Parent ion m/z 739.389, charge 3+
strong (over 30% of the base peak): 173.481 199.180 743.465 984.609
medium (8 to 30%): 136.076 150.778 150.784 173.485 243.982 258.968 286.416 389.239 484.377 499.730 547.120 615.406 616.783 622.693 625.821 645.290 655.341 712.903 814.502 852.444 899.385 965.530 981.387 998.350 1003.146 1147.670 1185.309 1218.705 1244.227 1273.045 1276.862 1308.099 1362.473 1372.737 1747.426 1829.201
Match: VQQDNDQAVAYGLAGALLLEK, probability 0.90
PTMs: none
Calculated monoisotopic mass: 2215.1485 Da
Cleavages seen: 8 of 20
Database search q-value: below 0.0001
Precursor neutral mass: 2215.145 Da
Stretches of unproven order: V1-A8, G12-L13, G15-A16, L19-K21
Peak assignments:
- y7, 743.465
- y10, 984.609
- imm. Y, 136.076
- y3, 389.239
- b8, 899.385
- y8, 814.502
- y5, 615.406
- y12, 1218.705
- y11, 1147.670

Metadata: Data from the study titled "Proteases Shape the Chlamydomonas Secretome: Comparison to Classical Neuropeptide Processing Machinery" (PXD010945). Source organism: Chlamydomonas reinhardtii. Experimental condition: material: soluble secretome of mating gametes; extract: SDS-PAGE gel slice, tryptic digest. Peptides were generated by digestion with trypsin. The measurements used Orbitrap Fusion as the mass spectrometer and HCD for fragmentation.